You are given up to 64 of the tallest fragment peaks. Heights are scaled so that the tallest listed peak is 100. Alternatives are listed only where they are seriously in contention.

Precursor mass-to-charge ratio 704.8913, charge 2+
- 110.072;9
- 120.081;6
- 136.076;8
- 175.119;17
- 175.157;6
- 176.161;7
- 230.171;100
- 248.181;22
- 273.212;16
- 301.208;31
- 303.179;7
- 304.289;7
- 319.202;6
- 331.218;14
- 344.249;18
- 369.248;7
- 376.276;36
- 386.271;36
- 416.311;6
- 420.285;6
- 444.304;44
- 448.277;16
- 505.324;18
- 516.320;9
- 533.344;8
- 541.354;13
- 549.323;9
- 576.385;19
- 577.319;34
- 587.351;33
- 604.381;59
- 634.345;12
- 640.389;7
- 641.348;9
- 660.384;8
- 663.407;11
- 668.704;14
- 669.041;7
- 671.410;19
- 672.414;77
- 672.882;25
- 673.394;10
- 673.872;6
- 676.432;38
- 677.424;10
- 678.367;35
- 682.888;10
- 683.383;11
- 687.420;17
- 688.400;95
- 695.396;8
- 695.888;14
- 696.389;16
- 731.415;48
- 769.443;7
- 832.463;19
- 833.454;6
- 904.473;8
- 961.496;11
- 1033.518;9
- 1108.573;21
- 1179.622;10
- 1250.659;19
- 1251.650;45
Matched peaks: y1 (376.276), y2 (505.324), y4 (731.415), y5 (832.463), y6 (961.496), y7 (1108.573), b1 (301.208), b2 (448.277), b3 (577.319), b4 (678.367), b6 (904.473), b7 (1033.518), a1 (273.212), a2 (420.285), a3 (549.323), precursor-H2O++ (695.888), Imm-F (120.081), cleaved tag (230.171), precursor-H2O++ isotope (696.389)
Candidate: [TMT6plex]-AFETPEEK[TMT6plex] (99%)
Monoisotopic mass: 1407.7651 Da
Precursor neutral mass: 1407.768 Da
Order not fixed by the main ion series: P5-E6

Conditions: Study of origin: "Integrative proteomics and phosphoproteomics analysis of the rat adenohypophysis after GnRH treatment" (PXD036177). The sample was obtained from Rattus norvegicus. Conditions of this sample: material: adenohypophysis; multiplexed conditions: negative control and GnRH (gonadorelin) treated. The sample was digested using trypsin. The fragmentation method was HCD, and the measurements were made on Q Exactive HF.